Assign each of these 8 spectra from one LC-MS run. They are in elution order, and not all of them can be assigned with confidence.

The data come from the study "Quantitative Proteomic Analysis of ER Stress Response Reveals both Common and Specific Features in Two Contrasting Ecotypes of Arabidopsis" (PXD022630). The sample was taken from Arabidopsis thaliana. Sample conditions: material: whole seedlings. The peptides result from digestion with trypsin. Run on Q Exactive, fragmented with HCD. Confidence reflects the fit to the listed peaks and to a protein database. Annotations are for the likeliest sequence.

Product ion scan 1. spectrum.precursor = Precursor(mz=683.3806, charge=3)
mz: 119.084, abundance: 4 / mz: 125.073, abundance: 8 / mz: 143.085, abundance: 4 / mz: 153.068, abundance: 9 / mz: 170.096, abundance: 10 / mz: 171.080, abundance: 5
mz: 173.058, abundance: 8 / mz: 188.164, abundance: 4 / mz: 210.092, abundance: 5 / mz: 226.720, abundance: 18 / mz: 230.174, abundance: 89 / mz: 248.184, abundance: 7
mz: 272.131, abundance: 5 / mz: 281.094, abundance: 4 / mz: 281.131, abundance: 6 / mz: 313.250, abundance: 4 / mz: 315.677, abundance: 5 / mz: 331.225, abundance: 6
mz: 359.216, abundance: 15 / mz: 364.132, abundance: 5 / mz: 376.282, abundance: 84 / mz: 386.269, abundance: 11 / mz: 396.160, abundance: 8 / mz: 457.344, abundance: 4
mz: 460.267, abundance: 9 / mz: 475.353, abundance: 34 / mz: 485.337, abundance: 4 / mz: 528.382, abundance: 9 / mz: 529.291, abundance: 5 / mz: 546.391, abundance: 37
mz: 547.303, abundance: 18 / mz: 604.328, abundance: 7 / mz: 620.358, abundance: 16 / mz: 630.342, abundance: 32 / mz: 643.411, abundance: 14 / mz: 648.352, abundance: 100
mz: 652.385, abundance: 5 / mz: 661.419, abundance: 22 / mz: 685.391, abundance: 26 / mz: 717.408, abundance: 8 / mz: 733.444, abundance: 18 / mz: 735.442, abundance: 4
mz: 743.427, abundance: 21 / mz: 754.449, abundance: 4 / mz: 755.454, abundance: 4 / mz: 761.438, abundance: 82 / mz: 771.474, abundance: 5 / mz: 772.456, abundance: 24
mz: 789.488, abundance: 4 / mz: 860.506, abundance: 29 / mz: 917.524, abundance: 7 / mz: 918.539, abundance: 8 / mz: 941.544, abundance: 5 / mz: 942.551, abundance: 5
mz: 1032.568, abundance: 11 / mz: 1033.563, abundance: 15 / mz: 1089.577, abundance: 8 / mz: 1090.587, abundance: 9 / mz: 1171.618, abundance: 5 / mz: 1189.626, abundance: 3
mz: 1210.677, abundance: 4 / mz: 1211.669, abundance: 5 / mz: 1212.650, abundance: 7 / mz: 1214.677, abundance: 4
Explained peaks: 376.282 is y1, 475.353 is y2, 546.391 is y3, 643.411 is y4, 771.474 is y5, 359.216 is b1, 460.267 is b2, 547.303 is b3, 648.352 is b4, 761.438 is b5, 860.506 is b6, 917.524 is b7, 1032.568 is b8, 1089.577 is b9, 457.344 is y2-H2O, 528.382 is y3-H2O, 754.449 is y5-NH3, 941.544 is y7-H2O, 1171.618 is y10-NH3, 529.291 is b3-H2O, 630.342 is b4-H2O, 743.427 is b5-H2O, 331.225 is a1, 620.358 is a4, 733.444 is a5, 173.058 is internal-GD, 272.131 is internal-VGD, 230.174 is tag ion, 918.539 is b7 iso1, 942.551 is y7-H2O iso1, 1090.587 is b9 iso1
Peptide candidates: {"[+229.1629]-ETSTIVGDGSTQD[-18.0106]AVK[+229.1629]": "45%", "[+229.1629]-ETSTIVGDGST[-18.0106]QDAVK[+229.1629]": "25%", "[+229.1629]-ETSTIVGDGS[-18.0106]TQDAVK[+229.1629]": "15%", "other": "15%"}

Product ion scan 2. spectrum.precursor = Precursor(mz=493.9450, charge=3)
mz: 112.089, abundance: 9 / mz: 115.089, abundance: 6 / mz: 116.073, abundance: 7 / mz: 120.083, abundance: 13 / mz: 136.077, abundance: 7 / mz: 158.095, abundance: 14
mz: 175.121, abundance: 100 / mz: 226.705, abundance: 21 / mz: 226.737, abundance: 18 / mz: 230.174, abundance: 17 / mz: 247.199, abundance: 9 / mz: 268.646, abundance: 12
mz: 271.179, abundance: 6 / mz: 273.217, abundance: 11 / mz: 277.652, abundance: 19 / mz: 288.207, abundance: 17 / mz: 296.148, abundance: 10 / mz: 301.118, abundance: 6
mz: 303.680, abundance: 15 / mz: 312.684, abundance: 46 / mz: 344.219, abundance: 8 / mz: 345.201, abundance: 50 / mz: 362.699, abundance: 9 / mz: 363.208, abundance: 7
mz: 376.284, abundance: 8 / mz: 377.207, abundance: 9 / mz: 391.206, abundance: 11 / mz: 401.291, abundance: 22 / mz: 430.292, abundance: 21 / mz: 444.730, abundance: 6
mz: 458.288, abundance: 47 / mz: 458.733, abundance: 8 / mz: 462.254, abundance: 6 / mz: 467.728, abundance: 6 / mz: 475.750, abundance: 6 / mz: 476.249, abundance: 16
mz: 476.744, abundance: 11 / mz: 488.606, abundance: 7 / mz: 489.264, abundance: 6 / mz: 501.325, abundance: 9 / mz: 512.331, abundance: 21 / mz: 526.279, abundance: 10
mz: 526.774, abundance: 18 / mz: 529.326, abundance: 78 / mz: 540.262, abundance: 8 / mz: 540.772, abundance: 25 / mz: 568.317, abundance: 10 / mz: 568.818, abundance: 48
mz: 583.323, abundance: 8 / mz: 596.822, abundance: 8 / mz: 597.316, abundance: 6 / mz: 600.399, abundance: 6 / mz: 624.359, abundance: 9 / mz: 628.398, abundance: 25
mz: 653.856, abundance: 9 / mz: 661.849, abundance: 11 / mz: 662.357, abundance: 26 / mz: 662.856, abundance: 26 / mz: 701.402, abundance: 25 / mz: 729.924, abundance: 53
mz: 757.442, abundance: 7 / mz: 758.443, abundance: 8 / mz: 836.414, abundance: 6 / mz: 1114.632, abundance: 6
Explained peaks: 175.121 is y1, 288.207 is y2, 401.291 is y3, 701.402 is y6, 476.249 is y8^2, 568.317 is y10^2, 345.201 is b1, 458.288 is b2, 529.326 is b3, 628.398 is b4, 158.095 is y1-NH3, 271.179 is y2-NH3, 512.331 is y4-H2O, 430.292 is a2, 501.325 is a3, 600.399 is a4, 301.118 is internal-GNE, 112.089 is immonium R-NH3, 230.174 is tag ion, 476.744 is y8^2 iso1
Peptide candidates: {"[+229.1629]-DLAVEGNEIIR, carrying a sodium ion in place of a proton (+21.982 Da) at an undetermined site": "90%"}

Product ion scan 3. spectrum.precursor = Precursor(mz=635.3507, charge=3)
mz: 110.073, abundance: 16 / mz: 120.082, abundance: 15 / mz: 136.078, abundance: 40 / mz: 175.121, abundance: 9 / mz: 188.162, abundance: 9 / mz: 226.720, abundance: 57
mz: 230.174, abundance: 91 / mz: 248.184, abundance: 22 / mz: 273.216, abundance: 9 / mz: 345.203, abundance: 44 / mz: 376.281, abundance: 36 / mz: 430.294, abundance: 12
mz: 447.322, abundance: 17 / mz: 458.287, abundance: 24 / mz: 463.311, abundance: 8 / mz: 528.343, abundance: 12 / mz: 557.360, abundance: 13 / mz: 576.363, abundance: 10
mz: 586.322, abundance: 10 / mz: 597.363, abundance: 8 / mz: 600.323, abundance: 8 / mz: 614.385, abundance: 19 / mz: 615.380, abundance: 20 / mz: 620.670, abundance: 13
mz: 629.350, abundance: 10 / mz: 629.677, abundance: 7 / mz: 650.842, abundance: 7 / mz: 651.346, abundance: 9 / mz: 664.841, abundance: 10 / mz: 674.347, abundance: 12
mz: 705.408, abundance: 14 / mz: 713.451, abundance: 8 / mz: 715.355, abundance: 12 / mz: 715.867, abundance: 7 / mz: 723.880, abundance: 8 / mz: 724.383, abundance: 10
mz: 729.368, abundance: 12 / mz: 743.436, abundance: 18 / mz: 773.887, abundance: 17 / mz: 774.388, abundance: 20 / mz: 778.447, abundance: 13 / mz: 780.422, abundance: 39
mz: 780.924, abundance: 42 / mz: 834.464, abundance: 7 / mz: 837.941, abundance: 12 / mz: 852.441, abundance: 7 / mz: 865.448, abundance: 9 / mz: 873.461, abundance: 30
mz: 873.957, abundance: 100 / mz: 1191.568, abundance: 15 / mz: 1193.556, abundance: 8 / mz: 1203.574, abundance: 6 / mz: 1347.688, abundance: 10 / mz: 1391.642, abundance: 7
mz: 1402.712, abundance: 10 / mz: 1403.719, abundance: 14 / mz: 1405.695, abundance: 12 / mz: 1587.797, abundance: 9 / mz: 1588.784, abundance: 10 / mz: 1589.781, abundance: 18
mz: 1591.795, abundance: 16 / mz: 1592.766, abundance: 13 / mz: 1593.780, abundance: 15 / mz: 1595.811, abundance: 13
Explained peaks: 376.281 is y1, 447.322 is y2, 576.363 is y3, 705.408 is y4, 1347.688 is y10, 674.347 is y10^2, 723.880 is y11^2, 780.422 is y12^2, 345.203 is b1, 458.287 is b2, 557.360 is b3, 614.385 is b4, 713.451 is b5, 715.355 is y11-NH3^2, 430.294 is a2, 629.350 is p-H2O^3, 629.677 is p-NH3^3, 136.078 is immonium Y, 230.174 is tag ion, 715.867 is y11-NH3^2 iso1, 724.383 is y11^2 iso1, 780.924 is y12^2 iso1
Peptide candidates: {"[+229.1629]-DLVGVAYTEEEAK[+229.1629] and a sodium ion in place of a proton (+21.982 Da), position not fixed by the fragments": "90%"}

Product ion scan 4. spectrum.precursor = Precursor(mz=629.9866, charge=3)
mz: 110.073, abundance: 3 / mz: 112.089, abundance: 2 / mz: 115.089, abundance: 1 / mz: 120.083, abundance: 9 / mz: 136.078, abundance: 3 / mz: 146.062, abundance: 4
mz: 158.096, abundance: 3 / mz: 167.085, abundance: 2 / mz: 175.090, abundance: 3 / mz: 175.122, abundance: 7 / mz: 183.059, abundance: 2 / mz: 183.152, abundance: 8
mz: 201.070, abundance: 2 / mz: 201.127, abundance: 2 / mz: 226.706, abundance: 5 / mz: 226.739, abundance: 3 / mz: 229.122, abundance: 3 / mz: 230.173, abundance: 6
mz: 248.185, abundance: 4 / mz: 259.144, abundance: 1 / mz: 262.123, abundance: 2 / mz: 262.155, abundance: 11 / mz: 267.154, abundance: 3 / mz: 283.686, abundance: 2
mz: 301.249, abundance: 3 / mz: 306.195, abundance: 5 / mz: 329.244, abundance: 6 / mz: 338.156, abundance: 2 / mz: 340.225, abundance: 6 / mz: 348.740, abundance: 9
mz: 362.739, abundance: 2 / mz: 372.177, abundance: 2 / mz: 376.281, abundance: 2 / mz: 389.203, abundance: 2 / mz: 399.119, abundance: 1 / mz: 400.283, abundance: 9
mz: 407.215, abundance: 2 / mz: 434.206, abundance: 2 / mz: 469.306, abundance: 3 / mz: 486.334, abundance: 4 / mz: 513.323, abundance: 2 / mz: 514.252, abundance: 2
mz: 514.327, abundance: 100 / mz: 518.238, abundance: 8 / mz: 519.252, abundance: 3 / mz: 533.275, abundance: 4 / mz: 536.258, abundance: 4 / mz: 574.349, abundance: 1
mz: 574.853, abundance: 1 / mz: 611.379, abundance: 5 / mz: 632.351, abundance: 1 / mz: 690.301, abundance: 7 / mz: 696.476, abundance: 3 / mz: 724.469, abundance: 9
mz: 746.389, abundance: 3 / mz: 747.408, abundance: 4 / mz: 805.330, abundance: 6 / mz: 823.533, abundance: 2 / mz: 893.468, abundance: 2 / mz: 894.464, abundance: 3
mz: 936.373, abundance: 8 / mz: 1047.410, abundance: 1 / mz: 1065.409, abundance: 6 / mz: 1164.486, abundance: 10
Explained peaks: 175.122 is y1, 407.215 is y3, 536.258 is y4, 690.301 is y6, 805.330 is y7, 936.373 is y8, 1065.409 is y9, 1164.486 is y10, 329.244 is b1, 400.283 is b2, 514.327 is b3, 611.379 is b4, 724.469 is b5, 823.533 is b6, 158.096 is y1-NH3, 259.144 is y2-NH3, 389.203 is y3-H2O, 518.238 is y4-H2O, 1047.410 is y9-H2O, 301.249 is a1, 486.334 is a3, 696.476 is a5, 201.127 is internal-VE-CO, 229.122 is internal-VE, 399.119 is internal-DGD[-18.0106]E, 112.089 is immonium R-NH3, 230.173 is tag ion
Peptide candidates: {"[+229.1629]-VANPIVEMDGD[-18.0106]EMTR": "65%", "[+229.1629]-VANPIVEMDGDE[-18.0106]MTR": "10%", "[+229.1629]-VANPIVEMDGDEMT[-18.0106]R": "5%", "[+229.1629]-VANPIVEMD[-18.0106]GDEMTR": "5%"}

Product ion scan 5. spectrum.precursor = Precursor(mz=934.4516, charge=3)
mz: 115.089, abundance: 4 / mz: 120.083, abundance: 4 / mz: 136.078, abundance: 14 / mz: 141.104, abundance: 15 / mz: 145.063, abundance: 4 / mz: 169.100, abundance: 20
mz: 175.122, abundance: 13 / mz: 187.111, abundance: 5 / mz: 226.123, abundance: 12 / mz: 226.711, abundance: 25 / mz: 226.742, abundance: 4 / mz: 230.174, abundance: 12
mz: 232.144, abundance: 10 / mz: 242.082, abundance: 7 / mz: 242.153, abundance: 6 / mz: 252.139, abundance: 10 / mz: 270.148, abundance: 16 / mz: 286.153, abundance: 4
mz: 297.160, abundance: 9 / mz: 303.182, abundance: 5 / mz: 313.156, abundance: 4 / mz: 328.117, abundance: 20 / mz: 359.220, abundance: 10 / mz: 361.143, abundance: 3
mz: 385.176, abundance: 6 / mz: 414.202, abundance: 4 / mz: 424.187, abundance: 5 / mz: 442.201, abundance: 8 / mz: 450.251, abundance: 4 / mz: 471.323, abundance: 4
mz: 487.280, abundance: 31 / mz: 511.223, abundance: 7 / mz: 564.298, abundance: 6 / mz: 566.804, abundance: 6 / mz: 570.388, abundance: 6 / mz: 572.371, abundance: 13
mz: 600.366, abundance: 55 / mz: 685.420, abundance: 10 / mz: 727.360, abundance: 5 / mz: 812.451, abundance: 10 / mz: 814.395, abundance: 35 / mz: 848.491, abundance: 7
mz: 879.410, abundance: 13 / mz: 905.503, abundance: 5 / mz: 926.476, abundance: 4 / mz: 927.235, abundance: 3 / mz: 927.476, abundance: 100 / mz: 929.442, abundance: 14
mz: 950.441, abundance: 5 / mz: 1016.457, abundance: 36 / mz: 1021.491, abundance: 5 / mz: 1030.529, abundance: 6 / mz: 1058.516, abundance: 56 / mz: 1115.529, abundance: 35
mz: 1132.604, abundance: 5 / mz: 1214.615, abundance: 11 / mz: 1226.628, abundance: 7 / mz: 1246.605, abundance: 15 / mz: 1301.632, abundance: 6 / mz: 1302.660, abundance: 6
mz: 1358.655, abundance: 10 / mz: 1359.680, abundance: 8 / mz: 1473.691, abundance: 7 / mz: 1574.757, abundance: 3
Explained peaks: 175.122 is y1, 303.182 is y2, 450.251 is y3, 564.298 is y4, 727.360 is y5, 814.395 is y6, 1016.457 is y8, 1115.529 is y9, 1214.615 is y10, 1301.632 is y11, 1358.655 is y12, 1473.691 is y13, 1574.757 is y14, 359.220 is b1, 487.280 is b2, 600.366 is b3, 812.451 is b5, 927.476 is b6, 1058.516 is b7, 1226.628 is b9, 286.153 is y2-NH3, 572.371 is a3, 1030.529 is a7, 141.104 is internal-PA-CO, 145.063 is internal-GS, 169.100 is internal-PA, 187.111 is internal-SV, 242.153 is internal-QL, 252.139 is internal-PAT-H2O, 270.148 is internal-PAT, 328.117 is internal-PDD, 361.143 is internal-TN[+0.9840]GS, 385.176 is internal-PATN[+0.9840], 442.201 is internal-PATN[+0.9840]G, 120.083 is immonium F, 136.078 is immonium Y, 230.174 is tag ion, 1359.680 is y12 iso1
Peptide candidates: {"[+229.1629]-EQLPDDMPATN[+0.9840]GSVVSDSYNFQR as its M+1 isotope": "90%"}
Bonds covered: 19 of 22

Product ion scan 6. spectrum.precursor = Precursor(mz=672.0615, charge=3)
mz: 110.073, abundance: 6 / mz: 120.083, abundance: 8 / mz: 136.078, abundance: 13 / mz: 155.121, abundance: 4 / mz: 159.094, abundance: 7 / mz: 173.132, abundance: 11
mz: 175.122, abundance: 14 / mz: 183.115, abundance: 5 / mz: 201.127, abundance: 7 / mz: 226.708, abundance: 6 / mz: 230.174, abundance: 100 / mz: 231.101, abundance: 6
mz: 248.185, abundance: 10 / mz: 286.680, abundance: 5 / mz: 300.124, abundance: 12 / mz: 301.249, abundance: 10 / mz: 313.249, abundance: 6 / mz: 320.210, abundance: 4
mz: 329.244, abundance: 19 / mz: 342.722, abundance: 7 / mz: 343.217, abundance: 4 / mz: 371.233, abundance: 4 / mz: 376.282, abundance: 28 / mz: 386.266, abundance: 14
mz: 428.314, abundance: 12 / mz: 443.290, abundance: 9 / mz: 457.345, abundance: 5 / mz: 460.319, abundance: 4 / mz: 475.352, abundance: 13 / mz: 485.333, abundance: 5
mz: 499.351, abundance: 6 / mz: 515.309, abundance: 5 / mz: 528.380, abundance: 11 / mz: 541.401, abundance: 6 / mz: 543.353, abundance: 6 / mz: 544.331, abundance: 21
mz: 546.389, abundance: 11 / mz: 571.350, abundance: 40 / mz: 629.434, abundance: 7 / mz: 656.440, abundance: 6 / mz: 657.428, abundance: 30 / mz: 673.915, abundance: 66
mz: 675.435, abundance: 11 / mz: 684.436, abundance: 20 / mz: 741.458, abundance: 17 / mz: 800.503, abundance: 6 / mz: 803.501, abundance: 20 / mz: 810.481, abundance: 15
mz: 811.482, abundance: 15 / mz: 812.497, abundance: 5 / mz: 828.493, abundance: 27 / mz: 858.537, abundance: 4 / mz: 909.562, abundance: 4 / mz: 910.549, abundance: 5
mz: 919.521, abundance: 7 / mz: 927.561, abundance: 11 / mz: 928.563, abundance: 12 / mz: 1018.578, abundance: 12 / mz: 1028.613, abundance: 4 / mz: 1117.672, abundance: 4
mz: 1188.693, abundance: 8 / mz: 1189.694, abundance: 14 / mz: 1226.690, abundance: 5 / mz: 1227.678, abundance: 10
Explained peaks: 376.282 is y1, 475.352 is y2, 546.389 is y3, 675.435 is y4, 329.244 is b1, 443.290 is b2, 571.350 is b3, 684.436 is b4, 741.458 is b5, 828.493 is b6, 927.561 is b7, 1028.613 is b8, 1226.690 is b10, 457.345 is y2-H2O, 528.380 is y3-H2O, 657.428 is y4-H2O, 810.481 is b6-H2O, 301.249 is a1, 543.353 is a3, 656.440 is a4, 800.503 is a6, 300.124 is internal-TES[-18.0106], 230.174 is tag ion, 811.482 is b6-H2O iso1, 812.497 is b6-H2O iso2, 928.563 is b7 iso1
Peptide candidates: {"[+229.1629]-VNQIGSVTES[-18.0106]IEAVK[+229.1629]": "35%", "[+229.1629]-VNQIGSVTE[-18.0106]SIEAVK[+229.1629]": "30%", "[+229.1629]-VNQIGSVT[-18.0106]ESIEAVK[+229.1629]": "15%", "[+229.1629]-VNQIGSVTESIE[-18.0106]AVK[+229.1629]": "5%"}

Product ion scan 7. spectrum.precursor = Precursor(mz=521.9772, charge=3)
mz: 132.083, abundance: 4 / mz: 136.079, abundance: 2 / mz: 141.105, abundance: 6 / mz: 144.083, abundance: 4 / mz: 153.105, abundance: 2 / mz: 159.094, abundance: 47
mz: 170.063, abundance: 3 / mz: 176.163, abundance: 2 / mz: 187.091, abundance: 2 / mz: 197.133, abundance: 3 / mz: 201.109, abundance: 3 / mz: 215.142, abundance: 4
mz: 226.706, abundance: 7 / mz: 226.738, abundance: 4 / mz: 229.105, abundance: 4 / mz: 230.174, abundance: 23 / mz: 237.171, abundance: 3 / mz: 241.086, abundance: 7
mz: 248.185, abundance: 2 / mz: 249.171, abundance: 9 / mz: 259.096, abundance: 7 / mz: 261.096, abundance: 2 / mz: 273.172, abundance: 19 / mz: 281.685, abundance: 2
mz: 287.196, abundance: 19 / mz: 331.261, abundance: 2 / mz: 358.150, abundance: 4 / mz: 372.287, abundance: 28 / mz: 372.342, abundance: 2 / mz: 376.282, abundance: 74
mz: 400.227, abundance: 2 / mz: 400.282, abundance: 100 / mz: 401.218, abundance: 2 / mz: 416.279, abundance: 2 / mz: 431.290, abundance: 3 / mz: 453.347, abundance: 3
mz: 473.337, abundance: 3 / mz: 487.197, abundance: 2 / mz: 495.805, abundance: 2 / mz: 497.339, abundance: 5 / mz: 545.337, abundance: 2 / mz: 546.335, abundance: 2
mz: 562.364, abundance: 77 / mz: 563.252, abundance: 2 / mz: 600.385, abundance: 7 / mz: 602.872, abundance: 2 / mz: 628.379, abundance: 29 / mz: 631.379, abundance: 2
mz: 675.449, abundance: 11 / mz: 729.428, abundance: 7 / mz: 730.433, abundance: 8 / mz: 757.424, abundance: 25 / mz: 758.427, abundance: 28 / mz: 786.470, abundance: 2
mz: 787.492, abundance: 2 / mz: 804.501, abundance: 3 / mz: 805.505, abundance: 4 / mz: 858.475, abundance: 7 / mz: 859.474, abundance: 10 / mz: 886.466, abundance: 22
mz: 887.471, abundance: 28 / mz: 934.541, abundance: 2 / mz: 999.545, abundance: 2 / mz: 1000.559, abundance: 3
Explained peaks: 376.282 is y1, 562.364 is y2, 281.685 is y2^2, 675.449 is y3, 804.501 is y4, 287.196 is b1, 400.282 is b2, 497.339 is b3, 628.379 is b4, 757.424 is b5, 886.466 is b6, 999.545 is b7, 545.337 is y2-NH3, 273.172 is y2-NH3^2, 372.287 is a2, 600.385 is a4, 729.428 is a5, 858.475 is a6, 201.109 is internal-PM-CO, 229.105 is internal-PM, 241.086 is internal-EE-H2O, 259.096 is internal-EE, 261.096 is internal-ME, 358.150 is internal-PME, 487.197 is internal-PMEE, 159.094 is immonium W, 230.174 is tag ion, 546.335 is y2-NH3 iso1, 730.433 is a5 iso1, 758.427 is b5 iso1, 805.505 is y4 iso1, 859.474 is a6 iso1, 887.471 is b6 iso1, 1000.559 is b7 iso1
Peptide candidates: {"[+229.1629]-GIPMEELWK[+229.1629] as its M+3 isotope": "99%"}
Bonds covered: 8 of 8

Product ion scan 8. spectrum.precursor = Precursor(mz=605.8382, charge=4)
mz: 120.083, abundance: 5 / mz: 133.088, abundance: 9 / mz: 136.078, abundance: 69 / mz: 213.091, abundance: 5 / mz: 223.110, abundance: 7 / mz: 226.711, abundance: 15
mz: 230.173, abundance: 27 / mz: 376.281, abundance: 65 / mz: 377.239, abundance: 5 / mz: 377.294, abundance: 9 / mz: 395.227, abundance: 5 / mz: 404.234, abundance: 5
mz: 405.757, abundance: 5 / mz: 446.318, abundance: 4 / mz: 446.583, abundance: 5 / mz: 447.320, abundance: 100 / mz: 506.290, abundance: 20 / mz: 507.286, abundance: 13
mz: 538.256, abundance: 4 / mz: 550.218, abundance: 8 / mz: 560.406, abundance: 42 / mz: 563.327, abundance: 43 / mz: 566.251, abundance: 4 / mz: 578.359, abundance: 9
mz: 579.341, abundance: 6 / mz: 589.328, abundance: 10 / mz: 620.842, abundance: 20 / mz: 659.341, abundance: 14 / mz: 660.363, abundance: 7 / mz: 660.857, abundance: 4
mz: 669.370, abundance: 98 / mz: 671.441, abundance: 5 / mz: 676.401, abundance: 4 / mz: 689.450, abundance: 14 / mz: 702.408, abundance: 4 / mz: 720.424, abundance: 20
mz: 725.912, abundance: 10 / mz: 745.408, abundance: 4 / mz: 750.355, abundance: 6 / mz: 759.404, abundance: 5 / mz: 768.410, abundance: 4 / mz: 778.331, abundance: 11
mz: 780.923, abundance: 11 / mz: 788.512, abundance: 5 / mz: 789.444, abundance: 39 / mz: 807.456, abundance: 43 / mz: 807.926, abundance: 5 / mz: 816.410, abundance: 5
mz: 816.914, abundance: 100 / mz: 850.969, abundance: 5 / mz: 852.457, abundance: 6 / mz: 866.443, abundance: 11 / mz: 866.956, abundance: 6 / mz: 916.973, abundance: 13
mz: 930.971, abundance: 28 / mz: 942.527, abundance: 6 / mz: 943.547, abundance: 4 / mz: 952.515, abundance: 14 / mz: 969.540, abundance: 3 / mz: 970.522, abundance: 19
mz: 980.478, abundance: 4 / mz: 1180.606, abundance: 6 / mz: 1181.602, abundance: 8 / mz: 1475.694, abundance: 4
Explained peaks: 376.281 is y1, 447.320 is y2, 560.406 is y3, 689.450 is y4, 788.512 is y5, 620.842 is y9^2, 669.370 is y10^2, 725.912 is y11^2, 850.969 is y13^2, 506.290 is b2, 720.424 is b4, 807.456 is b5, 970.522 is b6, 671.441 is y4-H2O, 660.363 is y10-H2O^2, 660.857 is y10-NH3^2, 589.328 is b3-H2O, 702.408 is b4-H2O, 789.444 is b5-H2O, 952.515 is b6-H2O, 579.341 is a3, 942.527 is a6, 550.218 is internal-PD[+21.9819]LSD, 120.083 is immonium F, 136.078 is immonium Y, 230.173 is tag ion, 507.286 is b2 iso1
Peptide candidates: {"[+229.1629]-FETLSYLPDLSDVELAK[+229.1629], carrying a sodium ion in place of a proton (+21.982 Da) at an undetermined site": "90%"}